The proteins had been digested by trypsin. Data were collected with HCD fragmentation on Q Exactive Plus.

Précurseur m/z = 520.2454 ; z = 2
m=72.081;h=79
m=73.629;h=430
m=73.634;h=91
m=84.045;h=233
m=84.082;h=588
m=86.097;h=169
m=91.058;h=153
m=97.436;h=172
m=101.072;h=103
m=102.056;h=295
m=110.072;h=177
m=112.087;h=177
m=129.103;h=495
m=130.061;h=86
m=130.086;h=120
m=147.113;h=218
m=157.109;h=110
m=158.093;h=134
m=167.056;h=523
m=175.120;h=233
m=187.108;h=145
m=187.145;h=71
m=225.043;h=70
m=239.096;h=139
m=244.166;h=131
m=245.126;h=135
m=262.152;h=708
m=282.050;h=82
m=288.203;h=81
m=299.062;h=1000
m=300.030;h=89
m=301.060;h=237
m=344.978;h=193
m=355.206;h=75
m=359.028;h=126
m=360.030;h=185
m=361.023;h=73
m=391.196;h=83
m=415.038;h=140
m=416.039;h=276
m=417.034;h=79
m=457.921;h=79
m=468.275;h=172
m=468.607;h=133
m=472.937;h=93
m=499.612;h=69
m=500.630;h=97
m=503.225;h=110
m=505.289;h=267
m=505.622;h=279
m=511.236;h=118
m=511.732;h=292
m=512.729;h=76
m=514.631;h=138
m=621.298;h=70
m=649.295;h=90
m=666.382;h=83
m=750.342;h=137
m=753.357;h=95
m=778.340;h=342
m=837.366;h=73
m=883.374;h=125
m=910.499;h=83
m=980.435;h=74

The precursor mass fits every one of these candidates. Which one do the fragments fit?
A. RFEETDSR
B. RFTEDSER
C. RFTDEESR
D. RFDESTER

Option C: RFTDEESR. Count of matched b and y ions: 4 for A, 4 for B, 6 for C and 2 for D.

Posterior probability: 0.98
Fragment annotation:
84.045 → imm(E-18)
102.056 → imm(E)
112.087 → imm(R-17)
157.109 → y1-18
158.093 → y1-17
175.120 → y1
245.126 → y2-17
262.152 → y2
391.196 → y3
503.225 → b4-17
511.236 → precursor-18^2+
511.732 → precursor-17^2+
621.298 → a5
649.295 → b5
750.342 → a6
778.340 → b6
883.374 → y7